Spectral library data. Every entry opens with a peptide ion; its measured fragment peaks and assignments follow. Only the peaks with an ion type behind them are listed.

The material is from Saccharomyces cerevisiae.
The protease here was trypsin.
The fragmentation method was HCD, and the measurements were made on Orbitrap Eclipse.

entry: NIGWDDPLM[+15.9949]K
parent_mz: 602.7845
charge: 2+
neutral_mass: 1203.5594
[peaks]
159.091/11 "imm(W)"
200.139/100 "a2"
228.133/25 "b2"
285.156/6 "b3"
440.284/13 "y4-CH4SO"
504.283/38 "y4"
619.313/8 "y5"
734.341/14 "y6"
856.417/7 "y7-CH4SO"
913.438/29 "y8-CH4SO"
920.418/5 "y7"
977.439/59 "y8"
END
Estimated confidence: 99%

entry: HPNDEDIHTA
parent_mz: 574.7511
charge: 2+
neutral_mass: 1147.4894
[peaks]
235.118/70 "b2"
310.151/29 "y3-H2O"
423.234/21 "y4-H2O"
441.240/24 "y4"
479.704/42 "b8++"
497.213/38 "y9-H2O++"
506.217/25 "y9++"
530.226/28 "b9++"
565.744/100 "prec-H2O++"
690.243/53 "b6-H2O"
708.255/49 "b6"
803.326/50 "b7-H2O"
821.338/100 "b7"
993.407/23 "y9-H2O"
994.412/25 "y9-NH3"
1011.420/48 "y9"
END
Estimated confidence: 99%

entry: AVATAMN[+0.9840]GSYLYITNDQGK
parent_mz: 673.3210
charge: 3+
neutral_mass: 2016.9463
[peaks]
171.112/18 "b2"
173.091/4 "internal-AT"
186.123/5 "y2-H2O"
187.144/3 "internal-IT-CO"
204.133/9 "y2"
215.139/5 "internal-IT"
216.095/4 "internal-TN"
242.149/9 "b3"
249.158/19 "internal-YL-CO"
277.154/9 "internal-YL"
314.182/3 "y3-H2O"
315.166/10 "y3-NH3"
325.185/5 "b4-H2O"
332.192/11 "y3"
343.197/7 "b4"
358.134/3 "internal-NDQ"
396.223/7 "b5-H2O"
447.216/11 "y4"
561.261/28 "y5"
662.309/100 "y6"
699.305/10 "b8-H2O"
717.317/4 "b8"
757.376/4 "y7-H2O"
758.369/6 "y7-NH3"
775.393/60 "y7"
786.350/12 "b9-H2O"
921.437/8 "y8-NH3"
938.455/73 "y8"
967.424/8 "b10"
1051.540/15 "y9"
1062.498/5 "b11-H2O"
1080.503/10 "b11"
1214.605/5 "y10"
1225.552/5 "b12-H2O"
1473.684/7 "y13"
END
Estimated confidence: 98%

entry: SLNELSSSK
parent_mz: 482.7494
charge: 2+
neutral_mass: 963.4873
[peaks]
173.128/100 "a2"
175.071/2 "internal-SS"
201.123/19 "b2"
216.098/5 "internal-NE-CO"
226.081/3 "internal-NE-H2O"
228.134/2 "internal-LN"
234.144/5 "y2"
244.092/8 "internal-NE"
321.176/9 "y3"
357.176/5 "internal-LNE"
382.690/2 "y7++"
390.196/2 "y4-H2O"
408.210/25 "y4"
444.212/5 "b4"
474.236/2 "prec-NH3++"
521.292/21 "y5"
632.323/5 "y6-H2O"
633.304/4 "y6-NH3"
650.336/14 "y6"
746.370/4 "y7-H2O"
747.356/15 "y7-NH3"
764.377/81 "y7"
END
Estimated confidence: 99%

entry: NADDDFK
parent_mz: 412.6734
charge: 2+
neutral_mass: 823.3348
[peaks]
158.092/51 "a2"
186.087/13 "b2"
294.181/100 "y2"
346.088/18 "internal-DDD"
409.209/26 "y3"
524.236/43 "y4"
639.267/46 "y5"
710.305/26 "y6"
END
Estimated confidence: 99%